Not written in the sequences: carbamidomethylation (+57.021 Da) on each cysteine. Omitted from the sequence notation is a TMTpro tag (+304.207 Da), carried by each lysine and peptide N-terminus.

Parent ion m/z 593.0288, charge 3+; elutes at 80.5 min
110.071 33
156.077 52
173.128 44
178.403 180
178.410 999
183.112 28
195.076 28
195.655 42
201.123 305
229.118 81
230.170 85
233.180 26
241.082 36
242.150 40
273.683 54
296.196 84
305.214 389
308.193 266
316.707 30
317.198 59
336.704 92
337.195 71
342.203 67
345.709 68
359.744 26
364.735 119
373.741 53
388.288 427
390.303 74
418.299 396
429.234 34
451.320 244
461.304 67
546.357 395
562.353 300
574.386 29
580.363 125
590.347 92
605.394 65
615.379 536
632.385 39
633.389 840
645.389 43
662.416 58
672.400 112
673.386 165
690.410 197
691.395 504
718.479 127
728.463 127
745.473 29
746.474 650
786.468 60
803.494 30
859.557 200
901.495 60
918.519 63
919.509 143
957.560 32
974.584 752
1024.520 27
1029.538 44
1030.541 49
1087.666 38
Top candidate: IQSLLDIQE[-18.0106]K
Match probability: 60%
Annotated peaks:
- int SL-CO, 173.128
- int SL-H2O, 183.112
- int SL, 201.123
- int LD, 229.118
- int IQ, 242.150
- cleaved tag, 305.214
- y3-H2O++, 336.704
- y3-NH3++, 337.195
- int LLD, 342.203
- y3++, 345.709
- a1, 390.303
- b1, 418.299
- int SLLD, 429.234
- y1, 451.320
- b2, 546.357
- y2, 562.353
- a3, 605.394
- b3-H2O, 615.379
- b3, 633.389
- y3-H2O, 672.400
- y3-NH3, 673.386
- y3, 690.410
- a4, 718.479
- b4-H2O, 728.463
- b4, 746.474
- y4-NH3, 786.468
- y4, 803.494
- b5, 859.557
- y5-NH3, 901.495
- y5, 918.519
- b6-NH3, 957.560
- b6, 974.584
- b7, 1087.666

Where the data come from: Organism(s): Homo sapiens. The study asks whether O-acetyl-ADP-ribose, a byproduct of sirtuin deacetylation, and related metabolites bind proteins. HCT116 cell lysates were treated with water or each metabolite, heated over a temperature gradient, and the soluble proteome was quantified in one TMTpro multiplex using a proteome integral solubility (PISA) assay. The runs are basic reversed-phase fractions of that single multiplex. Experimental condition: strain: HCT116; material: cell lysate; extract: soluble fraction after 48-58 °C heat gradient; multiplexed treatments: water control, O-acetyl-ADP-ribose, ADP-ribose, nicotinamide, NAD, AMP (1 mM each). The digesting enzyme was trypsin. Which instrument and fragmentation? Orbitrap Fusion Lumos and HCD.